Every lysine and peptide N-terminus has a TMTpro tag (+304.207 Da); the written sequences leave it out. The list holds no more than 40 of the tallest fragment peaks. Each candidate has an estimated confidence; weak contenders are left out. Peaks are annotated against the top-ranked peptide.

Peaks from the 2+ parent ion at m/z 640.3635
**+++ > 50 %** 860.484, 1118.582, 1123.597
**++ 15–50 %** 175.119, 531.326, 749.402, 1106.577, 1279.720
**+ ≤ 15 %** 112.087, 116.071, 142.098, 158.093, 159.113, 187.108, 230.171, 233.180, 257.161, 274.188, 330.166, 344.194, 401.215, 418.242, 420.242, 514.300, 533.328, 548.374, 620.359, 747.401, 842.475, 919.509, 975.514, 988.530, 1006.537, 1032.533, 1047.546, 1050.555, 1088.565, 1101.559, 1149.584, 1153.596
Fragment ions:
- y1 +R, 175.119
- y2 +V, 274.188
- y4 +GS, 418.242
- y5 +L, 531.326
- y7 +SE, 747.401
- y8 +L, 860.484
- b1 +D, 420.242
- b2 +L, 533.328
- b3 +S, 620.359
- b4 +E, 749.402
- b6 +LG, 919.509
- b7 +S, 1006.537
- y1-NH3, 158.093
- y2-NH3, 257.161
- y3-NH3, 344.194
- y4-NH3, 401.215
- y5-NH3, 514.300
- y8-H2O, 842.475
- b7-H2O, 988.530
- precursor, 1279.720
- int. LSE, 330.166
- R-NH3 immonium, 112.087
Sequence: DLSELGSVR - 0.99
Formula: C48[13C]7H95N13[15N]2O19 | Theoretical neutral mass: 1278.7104 Da | Mass error: +1.6 ppm | From protein: Plectin (PLEC, Q15149) | Protein positions: 3477-3485 | Protein's organism: Homo sapiens | Order not shown by the fragments: none

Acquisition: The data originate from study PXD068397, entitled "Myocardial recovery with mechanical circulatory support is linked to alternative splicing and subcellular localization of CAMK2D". Material from Homo sapiens was analysed. The enzyme used for digestion was trypsin. Instrument | Q Exactive HF-X. Multiply charged fragments may be listed at their singly charged m/z, since the data were charge-deconvoluted.